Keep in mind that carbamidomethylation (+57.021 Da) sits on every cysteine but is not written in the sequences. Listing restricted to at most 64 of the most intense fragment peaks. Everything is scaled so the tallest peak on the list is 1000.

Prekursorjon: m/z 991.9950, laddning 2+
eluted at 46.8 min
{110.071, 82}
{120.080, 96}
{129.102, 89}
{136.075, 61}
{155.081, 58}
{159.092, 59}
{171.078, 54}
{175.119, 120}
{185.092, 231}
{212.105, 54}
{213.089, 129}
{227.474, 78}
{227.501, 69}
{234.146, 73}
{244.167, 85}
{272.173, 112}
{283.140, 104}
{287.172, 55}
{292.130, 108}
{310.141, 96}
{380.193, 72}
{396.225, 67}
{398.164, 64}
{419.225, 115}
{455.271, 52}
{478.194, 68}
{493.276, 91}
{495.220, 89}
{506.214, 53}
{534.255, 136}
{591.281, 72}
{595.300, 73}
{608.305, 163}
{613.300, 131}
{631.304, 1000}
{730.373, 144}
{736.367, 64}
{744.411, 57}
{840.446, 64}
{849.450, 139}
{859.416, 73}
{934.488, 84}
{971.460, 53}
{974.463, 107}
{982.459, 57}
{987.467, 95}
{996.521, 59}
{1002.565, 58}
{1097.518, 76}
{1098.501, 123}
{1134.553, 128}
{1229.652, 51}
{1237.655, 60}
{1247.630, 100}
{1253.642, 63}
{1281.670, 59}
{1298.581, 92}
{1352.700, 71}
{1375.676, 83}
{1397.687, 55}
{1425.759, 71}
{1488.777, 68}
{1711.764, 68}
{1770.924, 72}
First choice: DPPANIQLFQEVPN[Deamidated]GQSK
Probability correct: 0.99
Could also be: none
Elemental formula: C87H135N23O30
Calculated mass: 1981.9745 Da
Intensity explained: 65%
Bond coverage: 14 of 17
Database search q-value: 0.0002
From protein: Xanthine dehydrogenase/oxidase (XDH, P80457)
Neutral mass: 1981.975 Da
What each peak is:
120.08 imm. F
129.10 y1-H2O
185.09 a2
213.09 b2
234.15 y2
283.14 int(PAN)
292.13 b3-H2O
310.14 b3
380.19 int(PPAN)
396.23 int(PANI)
419.23 y4
478.19 b5-NH3
493.28 int(PPANI)
495.22 b5
534.26 y5
591.28 b6-NH3
608.31 b6
613.30 y6-H2O
631.30 y6
730.37 y7
736.37 b7
849.45 b8
859.42 y8
934.49 y17^2
987.47 y9
996.52 b9
1134.55 y10
1247.63 y11
1352.70 b12
1375.68 y12
1488.78 y13
1770.92 y16

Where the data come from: Source organism: Bos taurus. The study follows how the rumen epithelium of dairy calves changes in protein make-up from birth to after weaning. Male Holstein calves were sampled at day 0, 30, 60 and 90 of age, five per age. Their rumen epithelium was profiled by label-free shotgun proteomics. Rumen epithelium ground in liquid nitrogen, lysed in urea buffer, reduced, alkylated, acetone precipitated, trypsin digested and C18 desalted. Label-free nanoLC-MS/MS on a C18 column with a Q Exactive HF, data-dependent top-40 HCD. Experimental condition: strain: Holstein; material: rumen epithelium. Proteins were subjected to digestion with trypsin. Instrument used: Q Exactive HF. Fragmentation used: HCD.